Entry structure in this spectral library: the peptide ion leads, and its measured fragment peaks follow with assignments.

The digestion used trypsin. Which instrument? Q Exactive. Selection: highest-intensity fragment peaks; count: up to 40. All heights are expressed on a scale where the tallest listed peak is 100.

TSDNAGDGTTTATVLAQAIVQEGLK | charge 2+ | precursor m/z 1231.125
230.077 (8%) <int DN>
317.218 (34%) <y3>
373.135 (15%)
384.223 (8%) <int LAQA>
446.263 (31%) <y4>
454.157 (16%)
472.170 (16%) <b5-NH3>
489.191 (39%) <b5>
511.176 (8%)
556.311 (8%) <y5-H2O>
557.292 (32%) <y5-NH3>
574.317 (60%) <y5>
643.236 (9%) <b7-H2O>
644.217 (9%) <b7-NH3>
661.238 (8%) <b7>
673.385 (87%) <y6>
700.249 (8%) <b8-H2O>
784.279 (14%)
786.472 (53%) <y7>
801.305 (14%) <b9-H2O>
802.293 (9%) <b9-NH3>
819.307 (13%) <b9>
857.507 (62%) <y8>
867.320 (8%)
885.326 (9%)
902.357 (9%) <b10-H2O>
968.542 (17%) <y9-NH3>
985.578 (41%) <y9>
1056.608 (94%) <y10>
1169.692 (100%) <y11>
1268.756 (38%) <y12>
1369.813 (75%) <y13>
1440.846 (49%) <y14>
1541.879 (54%) <y15>
1642.932 (47%) <y16>
1743.974 (15%) <y17>
1745.022 (8%)
1801.006 (50%) <y18>
1916.048 (17%) <y19>
1973.039 (23%) <y20>
Posterior probability: 99%